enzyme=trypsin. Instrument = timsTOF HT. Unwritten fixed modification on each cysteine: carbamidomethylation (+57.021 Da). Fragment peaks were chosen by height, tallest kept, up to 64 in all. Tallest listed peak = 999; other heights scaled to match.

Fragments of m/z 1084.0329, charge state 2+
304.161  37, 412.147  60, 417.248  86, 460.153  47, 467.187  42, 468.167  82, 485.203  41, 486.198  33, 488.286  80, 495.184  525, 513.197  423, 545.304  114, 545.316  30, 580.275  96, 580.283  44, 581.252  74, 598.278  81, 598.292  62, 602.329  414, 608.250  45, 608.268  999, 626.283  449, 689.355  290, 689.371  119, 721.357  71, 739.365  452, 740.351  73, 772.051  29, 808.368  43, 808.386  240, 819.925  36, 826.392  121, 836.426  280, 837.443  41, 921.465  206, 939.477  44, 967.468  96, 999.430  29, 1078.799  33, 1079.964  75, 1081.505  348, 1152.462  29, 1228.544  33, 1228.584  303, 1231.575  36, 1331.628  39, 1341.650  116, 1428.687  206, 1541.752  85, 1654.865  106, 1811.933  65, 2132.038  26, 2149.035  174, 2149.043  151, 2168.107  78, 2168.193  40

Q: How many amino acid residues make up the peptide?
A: Its length is 20 residues.

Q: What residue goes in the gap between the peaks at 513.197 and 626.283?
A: The match is leucine or isoleucine (L/I): gap 113.086, residue mass 113.084.

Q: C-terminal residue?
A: R, arginine.

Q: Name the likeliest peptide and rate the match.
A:
- [-17.0265]-QNEGTILSLFNMFSGGALER (confidence 0.99)

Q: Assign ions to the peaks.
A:
304.161  y2
412.147  b4
417.248  y3
488.286  y4
495.184  b5-H2O
513.197  b5
545.304  y5
602.329  y6
608.268  b6-H2O
626.283  b6
689.355  y7
721.357  b7-H2O
739.365  b7
808.386  b8-H2O
826.392  b8
836.426  y8
921.465  b9-H2O
939.477  b9
967.468  y9
1081.505  y10
1228.584  y11
1331.628  b12
1341.650  y12
1428.687  y13
1541.752  y14
1654.865  y15

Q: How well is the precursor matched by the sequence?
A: theoretical_mz=1084.0281; error=+4.5 ppm.

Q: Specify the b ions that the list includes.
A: b4, b5, b6, b7, b8, b9 and b12.

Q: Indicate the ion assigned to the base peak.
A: That's b6-H2O at m/z 608.268, in other words the first 6 residues (QNEGTI), charge 1+ after loss of water.